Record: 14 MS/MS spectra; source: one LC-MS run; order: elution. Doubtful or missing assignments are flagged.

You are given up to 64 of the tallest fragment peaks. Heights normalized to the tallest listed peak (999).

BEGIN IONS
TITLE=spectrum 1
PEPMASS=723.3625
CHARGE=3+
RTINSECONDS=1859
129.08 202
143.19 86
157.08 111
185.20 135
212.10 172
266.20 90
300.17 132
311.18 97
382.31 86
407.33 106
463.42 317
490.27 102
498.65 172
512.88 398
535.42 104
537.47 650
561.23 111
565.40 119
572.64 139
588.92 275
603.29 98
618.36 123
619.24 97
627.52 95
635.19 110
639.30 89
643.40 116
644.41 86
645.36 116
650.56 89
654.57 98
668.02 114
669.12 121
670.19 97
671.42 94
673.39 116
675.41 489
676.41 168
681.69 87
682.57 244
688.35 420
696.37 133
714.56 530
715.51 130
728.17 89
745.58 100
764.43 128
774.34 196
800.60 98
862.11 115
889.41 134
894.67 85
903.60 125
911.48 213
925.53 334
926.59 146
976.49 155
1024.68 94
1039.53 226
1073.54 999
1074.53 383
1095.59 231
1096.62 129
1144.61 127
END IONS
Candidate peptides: {"[+57.0215]-IKTDGAAPNVAPSDVGGGGGTNR": "60%"}
Fragment ions: 143.19 a1; 382.31 b3-H2O; 463.42 b9++; 512.88 b10++; 537.47 y12++; 561.23 y6; 618.36 y7; 643.40 b6; 675.41 y8; 676.41 y8 isotope; 696.37 b7-H2O; 714.56 b7; 715.51 b7 isotope; 728.17 y16++; 774.34 y9; 889.41 y10; 925.53 b9; 926.59 b9 isotope; 976.49 y11; 1024.68 b10; 1073.54 y12; 1074.53 y12 isotope; 1095.59 b11; 1096.62 b11 isotope; 1144.61 y13

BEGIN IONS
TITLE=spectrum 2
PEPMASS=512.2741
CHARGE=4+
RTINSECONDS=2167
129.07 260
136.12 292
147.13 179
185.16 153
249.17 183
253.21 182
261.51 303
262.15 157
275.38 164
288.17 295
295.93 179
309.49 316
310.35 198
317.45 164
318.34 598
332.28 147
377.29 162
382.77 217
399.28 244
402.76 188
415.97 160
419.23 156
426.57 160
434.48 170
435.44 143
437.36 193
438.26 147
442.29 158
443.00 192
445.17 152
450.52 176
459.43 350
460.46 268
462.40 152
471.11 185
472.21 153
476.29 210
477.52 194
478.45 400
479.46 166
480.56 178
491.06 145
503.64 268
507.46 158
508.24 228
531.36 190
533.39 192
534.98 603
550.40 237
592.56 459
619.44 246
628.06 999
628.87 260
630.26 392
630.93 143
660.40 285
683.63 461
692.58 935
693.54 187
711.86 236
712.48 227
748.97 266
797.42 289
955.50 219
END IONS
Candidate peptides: {"[+43.0058]-KHQLLEADISAHEDRLK": "40%", "K[+43.0058]HQLLEADISAHEDRLK": "35%"}
Same sequence; the site is what is uncertain.
Fragment ions, taking the likeliest candidate: 147.13 y1; 332.28 b5++; 399.28 y3-NH3 or y6++; 419.23 b3-H2O or y11+++; 437.36 b3; 478.45 y8++; 531.36 y4; 533.39 b4-NH3; 534.98 y9++; 550.40 b4; 592.56 y10++; 628.06 y11++; 660.40 y5; 692.58 y12++; 748.97 y13++; 797.42 y6; 955.50 y8

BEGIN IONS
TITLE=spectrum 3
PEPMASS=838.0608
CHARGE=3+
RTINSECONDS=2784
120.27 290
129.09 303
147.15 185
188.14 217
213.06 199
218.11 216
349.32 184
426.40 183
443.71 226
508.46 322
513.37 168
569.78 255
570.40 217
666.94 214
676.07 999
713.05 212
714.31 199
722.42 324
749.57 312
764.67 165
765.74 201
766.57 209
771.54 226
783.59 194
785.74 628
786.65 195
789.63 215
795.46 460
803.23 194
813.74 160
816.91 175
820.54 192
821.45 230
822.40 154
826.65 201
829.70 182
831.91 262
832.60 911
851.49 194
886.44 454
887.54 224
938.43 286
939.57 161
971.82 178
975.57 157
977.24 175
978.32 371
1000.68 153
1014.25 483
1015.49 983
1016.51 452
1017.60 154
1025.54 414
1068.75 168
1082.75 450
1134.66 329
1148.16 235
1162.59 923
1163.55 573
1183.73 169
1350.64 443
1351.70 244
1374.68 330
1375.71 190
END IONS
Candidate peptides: {"LRFPAE[+57.0215]DEFPDLSSHNNHMAK": "15%", "[+57.0215]-LRFPAEDEFPDLSSHNNHMAK": "15%"}
Same sequence; the site is what is uncertain.
Fragment ions, taking the likeliest candidate: 129.09 y1-H2O; 147.15 y1; 218.11 y2; 349.32 y3; 426.40 y7++; 443.71 b7++; 508.46 b8++; 513.37 y9++; 569.78 y10++; 666.94 y12-H2O++ or y17+++; 676.07 y12++; 714.31 y6; 722.42 b18+++; 749.57 y13++; 765.74 b19+++; 771.54 b6; 789.63 b20+++; 813.74 y14++; 851.49 y7; 886.44 b7; 887.54 b7 isotope; 938.43 y8; 939.57 y8 isotope; 1014.25 b17++; 1015.49 b8; 1016.51 b8 isotope; 1025.54 y9; 1082.75 b18++; 1148.16 b19++; 1162.59 b9; 1163.55 b9 isotope; 1183.73 b20++; 1350.64 y12; 1351.70 y12 isotope; 1374.68 b11; 1375.71 b11 isotope

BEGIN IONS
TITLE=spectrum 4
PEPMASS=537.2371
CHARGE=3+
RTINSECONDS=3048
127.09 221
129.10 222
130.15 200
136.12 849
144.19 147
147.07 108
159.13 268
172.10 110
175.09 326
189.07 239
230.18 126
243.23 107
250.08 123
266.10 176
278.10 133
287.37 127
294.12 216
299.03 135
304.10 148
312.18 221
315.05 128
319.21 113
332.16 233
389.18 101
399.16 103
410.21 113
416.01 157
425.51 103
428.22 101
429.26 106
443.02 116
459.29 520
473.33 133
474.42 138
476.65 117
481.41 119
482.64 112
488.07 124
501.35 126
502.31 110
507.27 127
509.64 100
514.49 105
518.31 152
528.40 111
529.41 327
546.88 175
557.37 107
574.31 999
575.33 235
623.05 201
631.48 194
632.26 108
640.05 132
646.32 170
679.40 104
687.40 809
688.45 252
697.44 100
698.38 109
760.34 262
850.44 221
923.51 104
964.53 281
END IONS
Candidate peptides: {"[+57.0215]-NC[+57.0215]WQNYLDFHR": "90%"}
Modified residues: carbamidomethylation on the N-terminus and carbamidomethylation on C2
Elemental formula: C71H96N22O20S
Explained intensity: 53%
Species: Mus musculus
Stretches of unproven order: none
Fragment ions: 136.12 imm Y; 144.19 a1; 159.13 imm W; 172.10 b1; 175.09 y1; 230.18 y3++ or y5+++; 304.10 a2; 312.18 y2; 332.16 b2; 459.29 y3; 518.31 b3; 546.88 y8++; 574.31 y4; 575.33 y4 isotope; 640.05 y9++; 646.32 b4; 687.40 y5; 688.45 y5 isotope; 760.34 b5; 850.44 y6; 964.53 y7

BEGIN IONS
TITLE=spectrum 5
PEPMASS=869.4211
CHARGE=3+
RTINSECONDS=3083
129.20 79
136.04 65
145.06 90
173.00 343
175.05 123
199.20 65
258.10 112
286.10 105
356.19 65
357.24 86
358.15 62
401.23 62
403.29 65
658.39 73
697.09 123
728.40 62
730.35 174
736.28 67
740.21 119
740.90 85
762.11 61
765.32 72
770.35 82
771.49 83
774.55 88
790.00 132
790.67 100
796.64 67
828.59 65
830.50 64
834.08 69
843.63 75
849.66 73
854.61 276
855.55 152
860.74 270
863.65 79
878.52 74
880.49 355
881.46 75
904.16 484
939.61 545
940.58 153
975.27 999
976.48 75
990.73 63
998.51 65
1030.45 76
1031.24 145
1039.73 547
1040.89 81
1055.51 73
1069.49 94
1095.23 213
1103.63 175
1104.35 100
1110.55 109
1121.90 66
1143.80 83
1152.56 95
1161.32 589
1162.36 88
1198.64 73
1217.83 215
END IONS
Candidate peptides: {"[+43.0058]-EIDQEAAVEVSQLRDPQHDLDR": "85%"}
Modified residues: carbamylation on the N-terminus
Elemental formula: C107H172N34O42
Explained intensity: 63%
Species: Mus musculus
Stretches of unproven order: S11-L13, R14-D15, P16-D19, L20-D21
Fragment ions: 145.06 a1; 173.00 b1; 175.05 y1; 258.10 a2; 286.10 b2; 401.23 b3; 403.29 y3; 658.39 b5; 697.09 y11++ or b18+++; 728.40 b13++; 736.28 y19+++; 740.21 y12++; 765.32 y6-H2O; 774.55 y20+++; 790.00 y13++; 854.61 y14++; 880.49 y7; 904.16 y15++; 939.61 y16++; 975.27 y17++; 1030.45 y18-H2O++; 1039.73 y18++; 1103.63 y19++; 1110.55 b10-NH3; 1161.32 y20++; 1217.83 y21++

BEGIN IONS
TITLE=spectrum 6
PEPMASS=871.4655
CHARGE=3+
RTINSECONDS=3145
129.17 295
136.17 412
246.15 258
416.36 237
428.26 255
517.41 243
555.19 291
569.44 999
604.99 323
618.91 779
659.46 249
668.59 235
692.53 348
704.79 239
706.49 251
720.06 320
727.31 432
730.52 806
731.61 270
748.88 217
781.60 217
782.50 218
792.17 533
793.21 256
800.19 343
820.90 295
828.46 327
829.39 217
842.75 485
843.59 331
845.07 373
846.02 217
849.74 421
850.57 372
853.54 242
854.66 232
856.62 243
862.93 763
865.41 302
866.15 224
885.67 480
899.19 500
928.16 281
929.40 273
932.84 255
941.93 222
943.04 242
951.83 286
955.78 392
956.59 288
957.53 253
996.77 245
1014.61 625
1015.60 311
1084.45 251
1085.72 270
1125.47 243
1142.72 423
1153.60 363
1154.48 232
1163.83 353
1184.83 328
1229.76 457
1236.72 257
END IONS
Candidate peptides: {"TKEQASH[+57.0215]LGGAVFSGAGNIAAATGLVK": "15%", "TK[+57.0215]EQASHLGGAVFSGAGNIAAATGLVK": "5%", "TKE[+57.0215]QASHLGGAVFSGAGNIAAATGLVK": "5%"}
Same sequence; the site is what is uncertain.
Fragment ions, taking the likeliest candidate: 129.17 y1-H2O; 246.15 y2; 416.36 y4; 517.41 y5; 569.44 b11++; 618.91 b12++; 659.46 y7; 692.53 b13++; 730.52 y8; 731.61 y8 isotope; 800.19 b16++; 828.46 b17++; 843.59 y9; 885.67 b18++; 941.93 b19++; 1014.61 y11; 1015.60 y11 isotope; 1085.72 y12; 1142.72 y13; 1229.76 y14; 1236.72 b12

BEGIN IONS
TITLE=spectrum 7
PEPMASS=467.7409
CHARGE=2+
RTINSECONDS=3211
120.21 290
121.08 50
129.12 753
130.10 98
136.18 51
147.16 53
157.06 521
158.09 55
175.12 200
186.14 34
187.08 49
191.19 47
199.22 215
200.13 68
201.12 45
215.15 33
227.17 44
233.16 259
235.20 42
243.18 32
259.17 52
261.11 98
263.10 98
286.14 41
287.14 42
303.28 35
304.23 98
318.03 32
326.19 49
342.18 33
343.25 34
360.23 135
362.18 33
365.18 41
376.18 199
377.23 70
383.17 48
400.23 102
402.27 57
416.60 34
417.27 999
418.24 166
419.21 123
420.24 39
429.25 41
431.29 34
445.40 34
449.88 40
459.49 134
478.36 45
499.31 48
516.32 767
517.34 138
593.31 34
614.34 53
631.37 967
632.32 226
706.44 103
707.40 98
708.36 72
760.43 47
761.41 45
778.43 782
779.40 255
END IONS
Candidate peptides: {"[+43.0058]-LFDVGGQR": "90%"}
Modified residues: carbamylation on the N-terminus
Elemental formula: C40H63N13O13
Explained intensity: 68%
Species: Mus musculus
Stretches of unproven order: none
Fragment ions: 120.21 imm F; 129.12 a1; 157.06 b1; 175.12 y1; 303.28 y2; 304.23 b2; 342.18 y3-H2O; 343.25 y3-NH3; 360.23 y3; 400.23 y4-NH3; 417.27 y4; 418.24 y4 isotope; 419.21 b3; 420.24 b3 isotope; 499.31 y5-NH3; 516.32 y5; 517.34 y5 isotope; 631.37 y6; 778.43 y7; 779.40 y7 isotope

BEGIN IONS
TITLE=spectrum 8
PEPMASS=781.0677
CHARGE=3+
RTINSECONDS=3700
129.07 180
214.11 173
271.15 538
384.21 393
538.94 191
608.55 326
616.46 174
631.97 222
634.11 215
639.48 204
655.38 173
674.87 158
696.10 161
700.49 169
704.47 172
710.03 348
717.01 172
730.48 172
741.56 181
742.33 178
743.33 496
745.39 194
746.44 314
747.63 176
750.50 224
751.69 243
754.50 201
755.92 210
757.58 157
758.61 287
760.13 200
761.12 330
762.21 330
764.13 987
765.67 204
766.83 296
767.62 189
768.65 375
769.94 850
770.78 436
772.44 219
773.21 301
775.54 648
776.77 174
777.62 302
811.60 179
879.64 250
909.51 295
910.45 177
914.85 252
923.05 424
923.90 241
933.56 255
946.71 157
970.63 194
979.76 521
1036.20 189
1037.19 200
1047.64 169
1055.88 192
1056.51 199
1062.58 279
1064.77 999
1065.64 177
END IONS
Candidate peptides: {"[+43.0058]-AVGLISHVLEQNQEGDAAYRK": "80%"}
Fragment ions: 129.07 y1-H2O; 214.11 b2; 271.15 b3; 384.21 b4; 608.55 y5; 710.03 y19+++; 717.01 b13++; 743.33 y20+++; 761.12 y13++; 772.44 b14-H2O++; 879.64 y15++; 909.51 y8; 910.45 y8 isotope; 923.05 y16++; 933.56 b9; 970.63 y17-H2O++; 979.76 y17++; 1036.20 y18++; 1062.58 b10; 1064.77 y19++

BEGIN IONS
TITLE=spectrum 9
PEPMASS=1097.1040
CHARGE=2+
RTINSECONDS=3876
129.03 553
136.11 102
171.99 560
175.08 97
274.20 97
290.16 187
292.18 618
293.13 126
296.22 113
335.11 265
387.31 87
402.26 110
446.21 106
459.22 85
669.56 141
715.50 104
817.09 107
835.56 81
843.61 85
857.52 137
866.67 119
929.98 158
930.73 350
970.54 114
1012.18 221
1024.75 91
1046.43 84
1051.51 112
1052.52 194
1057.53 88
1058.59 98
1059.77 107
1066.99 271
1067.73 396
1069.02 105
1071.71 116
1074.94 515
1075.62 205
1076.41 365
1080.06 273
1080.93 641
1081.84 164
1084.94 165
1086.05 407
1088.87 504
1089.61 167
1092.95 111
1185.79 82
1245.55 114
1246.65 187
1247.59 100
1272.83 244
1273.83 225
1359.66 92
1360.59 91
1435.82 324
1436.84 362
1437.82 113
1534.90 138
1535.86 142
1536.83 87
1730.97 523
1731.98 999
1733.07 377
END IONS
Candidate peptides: {"[+43.0058]-QYKPVVYSNTIQSLAAIVR": "90%"}
Modified residues: carbamylation on the N-terminus
Elemental formula: C99H161N27O29
Explained intensity: 25%
Species: Mus musculus
Stretches of unproven order: P4-V5, Q12-A16
Fragment ions: 136.11 imm Y; 171.99 b1; 175.08 y1; 274.20 y2; 335.11 b2; 387.31 y3; 446.21 b3-NH3; 857.52 y8; 929.98 y17++; 970.54 y9; 1071.71 y10; 1185.79 y11; 1272.83 y12; 1273.83 y12 isotope; 1435.82 y13; 1534.90 y14; 1535.86 y14 isotope; 1730.97 y16

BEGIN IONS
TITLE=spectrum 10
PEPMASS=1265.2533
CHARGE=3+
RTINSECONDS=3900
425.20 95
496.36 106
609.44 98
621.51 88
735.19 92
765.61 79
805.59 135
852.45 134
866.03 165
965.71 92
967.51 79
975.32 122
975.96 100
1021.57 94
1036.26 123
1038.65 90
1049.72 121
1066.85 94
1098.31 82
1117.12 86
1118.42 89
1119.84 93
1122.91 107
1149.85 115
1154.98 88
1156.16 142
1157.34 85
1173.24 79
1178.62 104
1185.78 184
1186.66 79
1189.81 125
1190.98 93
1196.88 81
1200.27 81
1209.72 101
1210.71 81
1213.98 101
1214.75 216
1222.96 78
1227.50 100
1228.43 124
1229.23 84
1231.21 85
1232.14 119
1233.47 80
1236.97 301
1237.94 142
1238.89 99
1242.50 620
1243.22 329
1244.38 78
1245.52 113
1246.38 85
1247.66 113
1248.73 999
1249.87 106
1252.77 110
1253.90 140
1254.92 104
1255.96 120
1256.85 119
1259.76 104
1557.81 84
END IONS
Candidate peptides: {"IPPNFEVSHDFAIN[+0.9840]FDPENPEC[+57.0215]EEISGVIASYR": "40%", "IPPNFEVSHDFAINFDPEN[+0.9840]PEC[+57.0215]EEISGVIASYR": "20%", "IPPNFEVSHDFAINFDPENPEC[+57.0215]EEISGVIASYR isolated at M+1": "10%", "IPPN[+0.9840]FEVSHDFAINFDPENPEC[+57.0215]EEISGVIASYR": "5%"}
Fragment ions, taking the likeliest candidate: 425.20 y3; 496.36 y4; 609.44 y5; 765.61 y7; 805.59 y14++; 852.45 y8; 965.71 y9; 975.32 y17++; 1021.57 b9; 1036.26 b18++; 1255.96 y22++

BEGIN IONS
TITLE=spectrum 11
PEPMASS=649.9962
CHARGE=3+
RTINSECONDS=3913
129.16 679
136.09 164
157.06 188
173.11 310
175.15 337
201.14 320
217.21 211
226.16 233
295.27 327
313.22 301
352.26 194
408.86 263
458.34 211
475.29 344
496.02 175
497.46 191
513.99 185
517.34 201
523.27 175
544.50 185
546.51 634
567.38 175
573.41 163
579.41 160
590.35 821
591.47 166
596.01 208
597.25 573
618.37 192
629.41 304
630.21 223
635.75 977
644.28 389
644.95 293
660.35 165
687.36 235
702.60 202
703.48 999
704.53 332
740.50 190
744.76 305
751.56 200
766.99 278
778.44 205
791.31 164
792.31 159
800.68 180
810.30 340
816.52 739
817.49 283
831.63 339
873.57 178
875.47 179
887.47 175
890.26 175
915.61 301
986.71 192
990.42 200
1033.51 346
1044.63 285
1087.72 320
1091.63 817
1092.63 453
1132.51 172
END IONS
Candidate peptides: {"[+43.0058]-DKEEDMLEVLLDATKR": "75%", "DK[+43.0058]EEDMLEVLLDATKR": "10%"}
Same sequence; the site is what is uncertain.
Species: Mus musculus
Fragment ions, taking the likeliest candidate: 157.06 y1-H2O; 175.15 y1; 352.26 y6++; 408.86 y7++; 458.34 y8++ or y4-NH3; 475.29 y4; 513.99 y9-H2O++; 517.34 b8++; 523.27 y9++; 579.41 y10++; 590.35 y5; 591.47 y5 isotope; 644.28 prec-H2O+++; 644.95 y11++; 660.35 b5; 702.60 y12++; 703.48 y6; 704.53 y6 isotope; 766.99 y13++; 791.31 b6; 816.52 y7; 817.49 y7 isotope; 831.63 y14++; 887.47 b15++ or b7-NH3; 915.61 y8; 1033.51 b8; 1044.63 y9; 1132.51 b9

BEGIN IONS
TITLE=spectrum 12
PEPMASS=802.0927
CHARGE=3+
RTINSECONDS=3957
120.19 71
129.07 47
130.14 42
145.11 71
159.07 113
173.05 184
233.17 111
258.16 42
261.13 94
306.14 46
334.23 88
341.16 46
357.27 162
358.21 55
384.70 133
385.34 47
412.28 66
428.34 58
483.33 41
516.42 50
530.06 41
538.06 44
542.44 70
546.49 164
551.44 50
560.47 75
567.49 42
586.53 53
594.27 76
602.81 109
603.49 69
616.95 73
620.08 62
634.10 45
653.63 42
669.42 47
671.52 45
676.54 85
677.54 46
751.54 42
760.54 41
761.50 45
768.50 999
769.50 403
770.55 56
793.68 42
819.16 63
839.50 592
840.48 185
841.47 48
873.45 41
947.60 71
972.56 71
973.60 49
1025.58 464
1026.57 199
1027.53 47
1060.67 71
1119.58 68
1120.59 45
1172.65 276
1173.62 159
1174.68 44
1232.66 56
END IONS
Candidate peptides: {"[+43.0058]-ESKKEDLVFIFWAPENAPLK": "75%"}
Fragment ions: 120.19 imm F; 145.11 a1; 159.07 imm W; 173.05 b1; 357.27 y3; 358.21 y3 isotope; 384.70 y7++; 428.34 y4; 516.42 b4; 542.44 y5; 546.49 b13+++; 560.47 b9++; 616.95 b10++; 671.52 y6; 768.50 y7; 769.50 y7 isotope; 819.16 b13++; 839.50 y8; 840.48 y8 isotope; 873.45 b7; 972.56 b8; 973.60 b8 isotope; 1025.58 y9; 1026.57 y9 isotope; 1119.58 b9; 1172.65 y10; 1173.62 y10 isotope; 1232.66 b10

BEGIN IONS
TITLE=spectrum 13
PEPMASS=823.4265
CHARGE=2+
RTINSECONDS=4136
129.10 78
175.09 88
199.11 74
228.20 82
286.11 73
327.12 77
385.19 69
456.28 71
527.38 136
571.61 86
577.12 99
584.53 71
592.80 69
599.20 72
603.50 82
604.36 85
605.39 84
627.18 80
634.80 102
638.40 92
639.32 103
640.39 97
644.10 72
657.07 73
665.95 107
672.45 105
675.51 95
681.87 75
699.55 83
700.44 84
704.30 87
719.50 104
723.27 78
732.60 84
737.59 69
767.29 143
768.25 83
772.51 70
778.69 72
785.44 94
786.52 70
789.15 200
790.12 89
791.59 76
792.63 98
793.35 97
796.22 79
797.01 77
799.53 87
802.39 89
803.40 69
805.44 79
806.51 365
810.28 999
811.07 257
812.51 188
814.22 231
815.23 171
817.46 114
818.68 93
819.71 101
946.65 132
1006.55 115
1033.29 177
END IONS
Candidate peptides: {"[+43.0058]-LAVEALSSLDGDLSGR": "40%"}
Fragment ions: 129.10 a1; 175.09 y1; 228.20 b2; 327.12 b3; 456.28 b4; 527.38 b5; 604.36 y6; 640.39 b6; 699.55 a7; 719.50 y7; 1006.55 y10

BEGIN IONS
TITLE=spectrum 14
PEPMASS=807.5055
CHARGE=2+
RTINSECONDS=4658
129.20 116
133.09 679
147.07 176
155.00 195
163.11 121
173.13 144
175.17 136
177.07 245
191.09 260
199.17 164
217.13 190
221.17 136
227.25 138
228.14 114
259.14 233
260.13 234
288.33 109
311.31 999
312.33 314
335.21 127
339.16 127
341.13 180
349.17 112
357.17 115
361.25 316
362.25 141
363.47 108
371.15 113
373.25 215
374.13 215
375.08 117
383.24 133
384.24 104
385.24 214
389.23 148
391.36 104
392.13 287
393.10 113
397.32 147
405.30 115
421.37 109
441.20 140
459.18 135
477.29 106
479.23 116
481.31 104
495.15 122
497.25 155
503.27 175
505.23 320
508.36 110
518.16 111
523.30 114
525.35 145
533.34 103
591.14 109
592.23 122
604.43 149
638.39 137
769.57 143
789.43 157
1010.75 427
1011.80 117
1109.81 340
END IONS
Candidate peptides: {"[+43.0058]-FSNLVLQALLVLLK": "85%"}
Modified residues: carbamylation on the N-terminus
Elemental formula: C77H132N18O19
Explained intensity: 28%
Species: Mus musculus
Stretches of unproven order: S2-N3, L6-Q7, A8-V11
Fragment ions: 147.07 y1; 163.11 a1; 191.09 b1; 260.13 b2-H2O or y2; 373.25 y3; 374.13 b3-H2O; 385.24 y7++; 392.13 b3; 477.29 a4; 505.23 b4; 604.43 b5; 769.57 y7; 1010.75 y9; 1011.80 y9 isotope; 1109.81 y10

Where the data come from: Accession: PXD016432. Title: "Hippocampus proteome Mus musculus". The specimen is from Mus musculus. Digested with trypsin. How were the spectra acquired? On Orbitrap Fusion ETD, using HCD. Low-resolution MS/MS; allow 0.5 m/z on fragment masses.